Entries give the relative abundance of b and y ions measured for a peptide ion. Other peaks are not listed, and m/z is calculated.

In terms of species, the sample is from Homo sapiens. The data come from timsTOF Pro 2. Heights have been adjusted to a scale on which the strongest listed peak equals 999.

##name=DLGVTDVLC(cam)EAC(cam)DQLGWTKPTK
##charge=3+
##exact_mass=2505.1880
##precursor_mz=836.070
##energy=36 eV
{229.12, 856} = b2; {286.14, 786} = b3; {345.21, 383} = y3; {385.21, 426} = b4; {473.31, 232} = y4; {486.26, 623} = b5; {574.36, 147} = y5; {587.32, 438} = y10²⁺; {601.28, 256} = b6; {700.35, 275} = b7
{702.85, 469} = y12²⁺; {760.44, 132} = y6; {767.37, 352} = y13²⁺; {813.44, 213} = b8; {817.46, 283} = y7; {847.39, 542} = y14²⁺; {903.93, 999} = y15²⁺; {930.54, 256} = y8; {953.46, 263} = y16²⁺; {1010.98, 372} = y17²⁺
{1058.60, 159} = y9; {1061.50, 817} = y18²⁺; {1111.04, 279} = y19²⁺; {1139.55, 681} = y20²⁺; {1333.66, 260} = y11; {1404.69, 97} = y12; {1448.60, 197} = b13; {1693.77, 77} = y14
//

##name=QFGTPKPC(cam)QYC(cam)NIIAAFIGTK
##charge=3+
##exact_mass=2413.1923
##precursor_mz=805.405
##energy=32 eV
{248.16, 825} = y2; {305.18, 702} = y3; {410.75, 999} = y8²⁺; {418.27, 915} = y4; {565.33, 206} = y5; {636.37, 683} = y6; {659.35, 58} = b6; {684.30, 193} = b11²⁺; {685.86, 342} = y12²⁺; {707.41, 367} = y7
{797.86, 342} = b13²⁺; {820.49, 477} = y8; {878.43, 580} = y15²⁺; {889.92, 503} = b15²⁺; {925.44, 322} = b16²⁺; {933.58, 239} = y9; {991.01, 574} = y17²⁺; {998.97, 702} = b17²⁺; {1044.49, 528} = b9; {1047.62, 619} = y10
{1055.52, 554} = b18²⁺; {1070.04, 64} = y19²⁺; {1143.57, 632} = y20²⁺; {1207.65, 297} = y11
//

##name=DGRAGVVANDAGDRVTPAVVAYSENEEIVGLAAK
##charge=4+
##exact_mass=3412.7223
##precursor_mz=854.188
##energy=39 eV
{289.19, 369} = y3; {400.19, 421} = b4; {459.29, 237} = y5; {522.29, 478} = y10²⁺; {558.36, 999} = y6; {586.81, 758} = y11²⁺; {630.33, 677} = y12²⁺; {655.35, 355} = b7; {671.45, 663} = y7; {677.83, 639} = b14²⁺
{711.86, 625} = y13²⁺; {726.39, 95} = b8; {777.88, 43} = b16²⁺; {800.49, 398} = y8; {846.45, 488} = y16²⁺; {861.93, 829} = b18²⁺; {911.46, 928} = b19²⁺; {929.53, 374} = y9; {955.46, 118} = b10; {961.00, 540} = b20²⁺
{996.52, 578} = b21²⁺; {1030.55, 241} = y20²⁺; {1043.57, 592} = y10; {1078.05, 530} = b22²⁺; {1121.56, 298} = b23²⁺; {1172.62, 265} = y11; {1186.09, 350} = b24²⁺; {1198.54, 194} = b13; {1259.65, 170} = y12; {1372.15, 383} = b27²⁺
{1422.71, 52} = y13; {1429.73, 379} = y28²⁺
//

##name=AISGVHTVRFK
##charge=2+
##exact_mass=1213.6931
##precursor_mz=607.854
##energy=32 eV
{428.25, 482} = b5; {450.28, 723} = y3; {549.35, 758} = y4; {565.31, 999} = b6; {650.40, 971} = y5; {666.36, 623} = b7; {787.46, 843} = y6; {921.53, 340} = b9; {943.55, 142} = y8; {1030.58, 595} = y9
//

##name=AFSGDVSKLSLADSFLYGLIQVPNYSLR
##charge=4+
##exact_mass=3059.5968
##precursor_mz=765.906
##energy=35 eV
{538.30, 40} = y4; {646.33, 347} = b13²⁺; {749.39, 999} = y6; {841.97, 347} = y14²⁺; {848.46, 351} = y7; {885.48, 360} = y15²⁺; {992.50, 257} = b10; {1089.61, 423} = y9; {1107.08, 630} = b21²⁺; {1156.61, 315} = b22²⁺
//

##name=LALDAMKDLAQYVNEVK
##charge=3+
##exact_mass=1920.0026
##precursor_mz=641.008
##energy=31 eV
{298.21, 274} = b3; {413.24, 210} = b4; {489.27, 126} = y4; {521.78, 318} = b10²⁺; {585.81, 321} = b11²⁺; {588.34, 487} = y5; {615.32, 324} = b6; {719.37, 527} = y12²⁺; {743.41, 139} = b7; {751.40, 274} = y6
{754.89, 302} = y13²⁺; {812.41, 262} = y14²⁺; {858.44, 139} = b8; {868.95, 280} = y15²⁺; {879.46, 231} = y7; {904.47, 999} = y16²⁺; {950.49, 154} = y8; {971.52, 271} = b9; {1042.56, 142} = b10; {1170.62, 133} = b11
{1178.61, 74} = y10; {1306.70, 117} = y11; {1333.68, 151} = b12; {1437.74, 163} = y12
//

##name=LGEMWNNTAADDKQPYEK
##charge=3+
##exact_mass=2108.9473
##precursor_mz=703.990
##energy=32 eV
{276.16, 175} = y2; {300.16, 444} = b3; {396.72, 22} = y6²⁺; {431.20, 214} = b4; {439.22, 161} = y3; {454.23, 290} = y7²⁺; {511.74, 296} = y8²⁺; {536.27, 538} = y4; {547.26, 18} = y9²⁺; {582.78, 318} = y10²⁺
{617.28, 240} = b5; {633.30, 175} = y11²⁺; {664.33, 306} = y5; {690.33, 230} = y12²⁺; {731.32, 206} = b6; {747.35, 371} = y13²⁺; {787.85, 230} = b14²⁺; {792.43, 88} = y6; {840.39, 999} = y14²⁺; {845.36, 141} = b7
{905.91, 608} = y15²⁺; {907.45, 82} = y7; {970.43, 414} = y16²⁺; {982.43, 90} = b17²⁺; {998.94, 618} = y17²⁺; {1017.45, 118} = b9; {1022.48, 222} = y8; {1088.48, 20} = b10; {1093.52, 249} = y9; {1164.55, 175} = y10
{1203.51, 153} = b11; {1265.60, 90} = y11; {1318.54, 120} = b12; {1379.64, 130} = y12; {1493.69, 82} = y13
//

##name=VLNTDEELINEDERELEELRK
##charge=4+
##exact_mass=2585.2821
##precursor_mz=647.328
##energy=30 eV
{213.16, 888} = b2; {428.25, 888} = b4; {658.84, 999} = y10²⁺; {780.39, 978} = y12²⁺; {801.36, 715} = b7; {835.90, 805} = b14²⁺; {836.93, 618} = y13²⁺; {957.99, 368} = y15²⁺; {1022.51, 950} = y16²⁺; {1080.03, 673} = y17²⁺
{1130.55, 62} = y18²⁺
//